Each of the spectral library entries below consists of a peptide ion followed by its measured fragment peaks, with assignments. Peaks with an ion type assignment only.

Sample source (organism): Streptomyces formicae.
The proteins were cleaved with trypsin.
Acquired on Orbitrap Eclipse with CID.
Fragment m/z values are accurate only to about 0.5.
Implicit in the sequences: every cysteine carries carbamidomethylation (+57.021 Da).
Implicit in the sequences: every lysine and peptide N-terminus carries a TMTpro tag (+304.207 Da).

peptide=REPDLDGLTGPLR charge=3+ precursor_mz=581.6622
(295.64 10) (b2(2+));
(401.70 100) (b4(2+));
(442.22 7) (y4);
(515.81 90) (b6(2+));
(525.33 11) (y5-H2O);
(543.36 16) (y5);
(572.37 16) (b2-H2O);
(575.70 18) (p-H2O(3+));
(600.82 7) (b8(2+));
(651.39 8) (b9(2+));
(679.91 17) (b10(2+));
(713.45 59) (y7);
(714.41 19) (y7 M+1);
(784.93 30) (b12(2+));
(828.40 8) (y8);
(941.56 43) (y9);
(942.59 18) (y9 M+1);
(1153.69 7) (y11)
Probability: 0.99